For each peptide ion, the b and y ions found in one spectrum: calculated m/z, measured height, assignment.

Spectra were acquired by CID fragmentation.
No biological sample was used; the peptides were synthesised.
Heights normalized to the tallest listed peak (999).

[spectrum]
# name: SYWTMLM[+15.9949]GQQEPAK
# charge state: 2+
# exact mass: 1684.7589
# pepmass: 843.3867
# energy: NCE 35
"M/Z","rel_int","Ion"
"251.10","20","b2"
"315.20","330","y3"
"437.18","60","b3"
"444.25","210","y4"
"538.23","70","b4"
"572.30","240","y5"
"625.30","40","y11^2+"
"669.27","70","b5"
"700.36","130","y6"
"718.34","729","y12^2+"
"757.38","999","y7"
"782.35","140","b6"
"799.87","100","y13^2+"
"904.42","230","y8"
"929.39","320","b7"
"986.41","60","b8"
"1017.50","260","y9"
"1114.47","210","b9"
"1148.54","210","y10"
"1242.53","280","b10"
"1249.59","260","y11"
"1371.57","689","b11"
"1435.67","10","y12"
"1468.62","10","b12"
"1539.66","140","b13"

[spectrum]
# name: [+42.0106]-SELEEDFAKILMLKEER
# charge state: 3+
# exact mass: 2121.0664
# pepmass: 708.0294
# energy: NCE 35
"M/Z","rel_int","Ion"
"259.09","50","b2"
"304.16","130","y2"
"337.70","20","y5^2+"
"372.18","110","b3"
"403.22","30","y6^2+"
"433.20","80","y3"
"459.76","40","y7^2+"
"501.22","40","b4"
"516.30","30","y8^2+"
"546.25","50","b9^2+"
"561.30","100","y4"
"580.35","40","y9^2+"
"602.79","20","b10^2+"
"615.87","70","y10^2+"
"630.26","20","b5"
"659.33","360","b11^2+"
"674.38","110","y5"
"689.40","190","y11^2+"
"745.29","10","b6"
"746.91","260","y12^2+"
"781.39","10","b13^2+"
"805.42","170","y6"
"811.43","619","y13^2+"
"845.44","10","b14^2+"
"875.96","999","y14^2+"
"892.36","40","b7"
"909.96","130","b15^2+"
"918.51","60","y7"
"932.50","450","y15^2+"
"963.39","50","b8"
"974.48","40","b16^2+"
"997.02","40","y16^2+"
"1031.59","30","y8"
"1091.49","10","b9"
"1159.69","10","y9"
"1204.57","60","b10"
"1317.66","20","b11"
"1448.70","10","b12"

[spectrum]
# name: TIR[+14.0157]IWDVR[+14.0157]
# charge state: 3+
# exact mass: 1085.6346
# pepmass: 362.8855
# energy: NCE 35
"M/Z","rel_int","Ion"
"189.13","10","y1"
"193.13","10","b3^2+"
"215.14","90","b2"
"249.67","20","b4^2+"
"288.20","270","y2"
"295.16","40","y4^2+"
"342.71","150","b5^2+"
"351.70","20","y5^2+"
"385.26","30","b3"
"400.23","90","b6^2+"
"403.23","250","y3"
"436.76","999","y6^2+"
"493.30","240","y7^2+"
"498.34","60","b4"
"589.31","40","y4"

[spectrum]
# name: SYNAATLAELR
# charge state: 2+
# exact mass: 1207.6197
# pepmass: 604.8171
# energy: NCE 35
"M/Z","rel_int","Ion"
"175.12","20","y1"
"251.10","120","b2"
"288.20","290","y2"
"301.19","20","y5^2+"
"365.15","120","b3"
"387.23","30","y7^2+"
"417.25","490","y3"
"436.18","360","b4"
"479.77","170","y9^2+"
"488.28","959","y4"
"507.22","340","b5"
"561.30","529","y10^2+"
"601.37","10","y5"
"702.41","999","y6"
"721.35","240","b7"
"773.45","789","y7"
"792.39","250","b8"
"844.49","350","y8"
"921.43","140","b9"
"958.53","559","y9"
"1034.52","100","b10"

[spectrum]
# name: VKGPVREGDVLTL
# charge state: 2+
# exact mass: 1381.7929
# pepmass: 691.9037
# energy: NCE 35
"M/Z","rel_int","Ion"
"228.17","30","b2"
"233.15","60","y2"
"383.73","10","b7^2+"
"445.30","20","y4"
"469.76","40","b9^2+"
"481.31","30","b5"
"519.29","120","b10^2+"
"549.81","20","y10^2+"
"560.33","270","y5"
"575.83","410","b11^2+"
"578.32","50","y11^2+"
"617.35","300","y6"
"626.36","999","b12^2+"
"637.41","50","b6"
"642.37","80","y12^2+"
"746.39","20","y7"
"766.46","40","b7"
"823.48","20","b8"
"902.49","30","y8"
"938.51","160","b9"
"1037.57","120","b10"
"1098.62","40","y10"
"1150.66","180","b11"
"1155.64","330","y11"

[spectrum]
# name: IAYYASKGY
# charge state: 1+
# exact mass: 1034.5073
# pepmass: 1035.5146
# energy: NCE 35
"M/Z","rel_int","Ion"
"348.19","130","b3"
"367.20","190","y3"
"454.23","280","y4"
"511.26","140","b4"
"525.27","240","y5"
"582.29","460","b5"
"669.32","250","b6"
"688.33","280","y6"
"797.42","689","b7"
"851.39","310","y7"
"854.44","999","b8"
"922.43","30","y8"

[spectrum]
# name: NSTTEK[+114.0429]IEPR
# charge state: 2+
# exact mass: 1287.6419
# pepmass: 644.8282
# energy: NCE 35
"M/Z","rel_int","Ion"
"202.08","50","b2"
"272.17","999","y2"
"303.13","40","b3"
"378.72","30","y5^2+"
"401.21","619","y3"
"404.18","10","b4"
"443.24","30","y6^2+"
"444.72","40","b7^2+"
"493.77","40","y7^2+"
"509.25","10","b8^2+"
"514.30","470","y4"
"533.22","80","b5"
"544.29","480","y8^2+"
"557.77","40","b9^2+"
"587.81","679","y9^2+"
"756.44","360","y5"
"775.36","190","b6"
"885.48","290","y6"
"888.44","440","b7"
"986.53","440","y7"
"1017.48","639","b8"
"1087.57","150","y8"
"1114.54","20","b9"

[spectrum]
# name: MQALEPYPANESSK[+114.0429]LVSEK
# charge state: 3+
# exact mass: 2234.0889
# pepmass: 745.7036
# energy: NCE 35
"M/Z","rel_int","Ion"
"260.11","120","b2"
"331.14","160","b3"
"363.19","50","y3"
"444.23","80","b4"
"462.26","30","y4"
"496.27","10","y8^2+"
"573.27","160","b5"
"575.34","40","y5"
"617.82","40","y10^2+"
"653.34","20","y11^2+"
"670.32","50","b6"
"701.86","310","y12^2+"
"783.39","30","y13^2+"
"817.48","20","y6"
"830.89","30","b14^2+"
"831.92","999","y14^2+"
"833.39","40","b7"
"887.43","350","b15^2+"
"896.44","480","y15^2+"
"904.51","50","y7"
"930.44","10","b8"
"936.96","20","b16^2+"
"952.98","250","y16^2+"
"980.48","40","b17^2+"
"988.50","759","y17^2+"
"991.54","40","y8"
"1001.48","20","b9"
"1045.00","20","b18^2+"
"1052.53","50","y18^2+"
"1120.58","10","y9"
"1234.63","20","y10"
"1402.72","30","y12"

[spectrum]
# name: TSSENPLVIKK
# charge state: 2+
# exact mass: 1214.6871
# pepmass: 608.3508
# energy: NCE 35
"M/Z","rel_int","Ion"
"189.09","77","b2"
"275.21","295","y2"
"276.12","38","b3"
"388.29","448","y3"
"405.16","77","b4"
"406.27","102","y7^2+"
"470.79","26","y8^2+"
"487.36","243","y4"
"514.31","999","y9^2+"
"519.20","128","b5"
"535.30","38","b10^2+"
"557.83","346","y10^2+"
"600.44","166","y5"
"697.50","922","y6"
"729.34","51","b7"
"811.54","833","y7"
"828.41","295","b8"
"940.58","256","y8"
"941.49","397","b9"
"1027.61","577","y9"
"1069.59","77","b10"
"1114.65","13","y10"

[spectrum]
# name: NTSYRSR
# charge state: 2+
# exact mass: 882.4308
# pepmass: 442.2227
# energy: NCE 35
"M/Z","rel_int","Ion"
"175.12","333","y1"
"216.10","583","b2"
"262.15","416","y2"
"291.16","166","y4^2+"
"334.68","583","y5^2+"
"385.20","999","y6^2+"
"418.25","500","y3"
"581.32","250","y4"
"622.29","250","b5"
"668.35","666","y5"
"709.33","583","b6"

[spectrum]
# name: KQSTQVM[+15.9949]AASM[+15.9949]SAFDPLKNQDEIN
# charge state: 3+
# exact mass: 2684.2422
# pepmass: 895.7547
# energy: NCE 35
"M/Z","rel_int","Ion"
"481.24","10","b9^2+"
"487.25","30","y8^2+"
"535.78","30","y9^2+"
"598.28","10","b11^2+"
"618.27","20","y5"
"641.79","10","b12^2+"
"666.83","20","y11^2+"
"672.37","20","b6"
"677.31","60","b13^2+"
"732.32","60","y6"
"750.84","100","b14^2+"
"808.36","500","b15^2+"
"819.40","40","b7"
"860.41","50","y7"
"862.89","50","y15^2+"
"913.43","80","b17^2+"
"933.93","30","y17^2+"
"961.48","40","b9"
"977.47","220","b18^2+"
"1007.45","20","y18^2+"
"1034.50","100","b19^2+"
"1048.51","10","b10"
"1070.55","60","y9"
"1098.52","210","b20^2+"
"1156.04","170","b21^2+"
"1171.54","10","y21^2+"
"1185.57","40","y10"
"1195.54","10","b11"
"1215.05","10","y22^2+"
"1220.56","999","b22^2+"
"1277.10","200","b23^2+"
"1332.64","20","y11"
"1615.71","10","b15"

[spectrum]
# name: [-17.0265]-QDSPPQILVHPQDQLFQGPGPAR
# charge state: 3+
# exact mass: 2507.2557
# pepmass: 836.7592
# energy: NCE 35
"M/Z","rel_int","Ion"
"343.21","10","y3"
"411.15","20","b4"
"415.22","10","y8^2+"
"471.76","10","y9^2+"
"497.28","80","y5"
"554.30","190","y6"
"636.26","90","b6"
"682.36","80","y7"
"705.86","50","y13^2+"
"719.85","20","b13^2+"
"749.35","310","b7"
"774.39","989","y14^2+"
"783.88","40","b14^2+"
"823.92","160","y15^2+"
"829.43","80","y8"
"840.42","50","b15^2+"
"862.43","110","b8"
"880.47","999","y16^2+"
"913.96","90","b16^2+"
"937.01","230","y17^2+"
"942.52","30","y9"
"961.50","340","b9"
"977.99","80","b17^2+"
"1001.04","20","y18^2+"
"1006.50","170","b18^2+"
"1049.56","140","y19^2+"
"1070.57","20","y10"
"1083.53","10","b20^2+"
"1098.56","40","b10"
"1167.58","30","b22^2+"
"1566.75","10","b14"

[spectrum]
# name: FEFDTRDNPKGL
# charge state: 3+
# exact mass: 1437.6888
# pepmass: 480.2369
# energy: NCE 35
"M/Z","rel_int","Ion"
"277.12","160","b2"
"424.19","10","b3"
"450.75","250","y8^2+"
"508.26","50","y9^2+"
"539.21","60","b4"
"581.80","999","y10^2+"
"646.32","80","y11^2+"